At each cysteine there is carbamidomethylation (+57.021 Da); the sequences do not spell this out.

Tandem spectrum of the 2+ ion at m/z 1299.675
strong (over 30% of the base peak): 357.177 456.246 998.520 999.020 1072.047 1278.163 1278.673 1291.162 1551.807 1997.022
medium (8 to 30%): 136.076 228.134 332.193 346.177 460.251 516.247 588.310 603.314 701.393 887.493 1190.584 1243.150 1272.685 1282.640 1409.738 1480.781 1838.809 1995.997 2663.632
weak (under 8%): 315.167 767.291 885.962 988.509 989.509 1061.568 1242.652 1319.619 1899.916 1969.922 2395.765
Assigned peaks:
* 456.246 = b4
* 357.177 = b3
* 1291.162 = precursor-NH3 2+
* 999.020 = y19 2+ 13C
* 998.520 = y19 2+
* 1072.047 = y20 2+
* 1551.807 = y15
* 460.251 = y4
* 332.193 = y3
* 701.393 = y6
* 1409.738 = y13
* 588.310 = y5
* 1243.150 = y23 2+ 13C
* 603.314 = b5
* 228.134 = b2
* 1480.781 = y14
* 516.247 = internal PEFAA
* 1272.685 = y12
* 887.493 = y8
* 1242.652 = y23 2+
* 989.509 = y19-H2O 2+
* 315.167 = y3-NH3
Proposed peptide: (carb)-ALEVFPEFAAAHSNLASVLQQQGK, probability 0.99
PTMs: carbamylation on the N-terminus; Bond coverage: 14 of 23; From protein: UDP-N-acetylglucosamine--peptide N-acetylglucosaminyltransferase 110 kDa subunit (OGT, O15294); Residues: 353-376; Protein's organism: Homo sapiens; Precursor neutral mass: 2597.335 Da; Order taken from the database: P6-A9, S13-A16, S17-V18, Q22-K24

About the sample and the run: The material is from Homo sapiens. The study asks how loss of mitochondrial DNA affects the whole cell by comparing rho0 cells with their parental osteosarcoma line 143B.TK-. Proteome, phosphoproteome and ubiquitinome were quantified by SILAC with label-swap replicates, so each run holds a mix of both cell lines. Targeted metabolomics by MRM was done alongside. Sample details: material: cells; strain: 143B.TK- and its rho0 derivative (mixed); method: SILAC labelling, Q Exactive; silac mix: rho0 cells versus parental 143B.TK- cells. The proteins were cleaved with trypsin. The technique used to fragment the peptides was HCD.